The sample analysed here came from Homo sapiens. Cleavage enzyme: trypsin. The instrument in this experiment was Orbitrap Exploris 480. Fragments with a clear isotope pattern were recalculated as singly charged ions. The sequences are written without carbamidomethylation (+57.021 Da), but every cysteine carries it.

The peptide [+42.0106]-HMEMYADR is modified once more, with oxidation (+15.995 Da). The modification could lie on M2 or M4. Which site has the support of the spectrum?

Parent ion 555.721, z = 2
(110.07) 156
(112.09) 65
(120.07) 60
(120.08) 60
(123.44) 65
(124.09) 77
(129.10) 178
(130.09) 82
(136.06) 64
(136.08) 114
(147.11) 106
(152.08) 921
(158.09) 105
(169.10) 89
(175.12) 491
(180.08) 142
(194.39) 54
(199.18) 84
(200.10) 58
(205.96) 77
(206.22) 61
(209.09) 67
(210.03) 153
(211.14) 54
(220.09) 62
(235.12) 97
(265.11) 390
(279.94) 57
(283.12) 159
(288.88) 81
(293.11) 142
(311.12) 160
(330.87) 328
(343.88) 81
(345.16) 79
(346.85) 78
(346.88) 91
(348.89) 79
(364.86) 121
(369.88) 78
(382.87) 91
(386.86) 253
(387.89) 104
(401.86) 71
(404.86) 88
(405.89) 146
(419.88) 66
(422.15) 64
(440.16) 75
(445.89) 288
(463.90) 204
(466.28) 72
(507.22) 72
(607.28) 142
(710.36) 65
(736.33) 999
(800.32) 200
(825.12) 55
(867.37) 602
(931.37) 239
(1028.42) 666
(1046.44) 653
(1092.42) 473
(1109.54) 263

Result: site M4, [+42.0106]-HMEM[+15.9949]YADR. The ion evidence from b2 at 311.12, b3 at 440.16 and y6 at 800.32 matches a modified M4 and not a modification on M2.

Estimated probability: 0.85
Peak annotations: 110.07 (H immonium); 112.09 (R-17 immonium); 136.08 (Y immonium); 152.08 (a1); 158.09 (y1-17); 175.12 (y1); 180.08 (b1); 283.12 (a2); 293.11 (b2-18); 311.12 (b2); 422.15 (b3-18); 440.16 (b3); 507.22 (y4-17); 607.28 (y5-64); 736.33 (y6-64); 800.32 (y6); 867.37 (y7-64); 931.37 (y7)